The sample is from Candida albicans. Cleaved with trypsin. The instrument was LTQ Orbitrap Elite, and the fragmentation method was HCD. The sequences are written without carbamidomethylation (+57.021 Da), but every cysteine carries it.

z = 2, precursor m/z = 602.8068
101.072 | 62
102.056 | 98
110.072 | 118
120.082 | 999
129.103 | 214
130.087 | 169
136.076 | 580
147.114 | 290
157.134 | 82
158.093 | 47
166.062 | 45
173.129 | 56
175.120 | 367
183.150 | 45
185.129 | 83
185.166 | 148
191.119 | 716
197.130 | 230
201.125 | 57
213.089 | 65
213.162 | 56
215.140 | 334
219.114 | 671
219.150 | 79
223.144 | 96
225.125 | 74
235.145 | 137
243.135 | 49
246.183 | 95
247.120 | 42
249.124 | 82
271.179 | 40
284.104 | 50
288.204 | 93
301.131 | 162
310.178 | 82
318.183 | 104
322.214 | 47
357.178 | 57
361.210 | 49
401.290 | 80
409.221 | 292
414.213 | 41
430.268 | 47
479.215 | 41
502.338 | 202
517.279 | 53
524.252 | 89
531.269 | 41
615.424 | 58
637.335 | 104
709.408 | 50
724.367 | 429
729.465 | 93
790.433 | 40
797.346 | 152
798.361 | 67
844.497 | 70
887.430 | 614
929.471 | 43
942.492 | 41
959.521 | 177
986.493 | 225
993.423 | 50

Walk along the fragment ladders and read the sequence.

The 2+ precursor at m/z 602.8068 corresponds to a neutral mass of 1203.599 Da.

y ions in order from the C-terminus, measured from water plus a proton (19.018):
y1 175.120: +156.102 = R
y3 409.221: +234.101 = a gap (could be A + Y, or F + S, or H + P, in either order)
y4 524.252: +115.031 = D
y5 637.335: +113.083 = L/I
y6 724.367: +87.032 = S
y7 887.430: +163.063 = Y
y8 986.493: +99.063 = V
From the final y ion to the full peptide (MH+): 218.11 = a gap (could be A + F, in either order)

b series, N-terminal end first, starting from the mass of a proton (1.007):
b2 219.114: +218.107 = a gap (could be A + F, in either order)
b3 318.183: +99.069 = V

From these steps alone: {218.107}VYSLD{234.101}R. L = Leu or Ile.

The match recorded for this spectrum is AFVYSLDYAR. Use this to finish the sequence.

218.107: AF, 218.106 by calculation
234.101: YA, 234.100 by calculation
Total: 1203.592 Da calculated, 1203.599 Da from the precursor.

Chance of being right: 99%
Interpreted peaks: immonium F = 120.082, immonium Y = 136.076, y1-NH3 = 158.093, int(SL-CO) = 173.129, y1 = 175.120, a2 = 191.119, int(SL) = 201.125, b2 = 219.114, b3 = 318.183, y3 = 409.221, int(YSLD) = 479.215, y4 = 524.252, y5 = 637.335, y6 = 724.367, y7 = 887.430, y8 = 986.493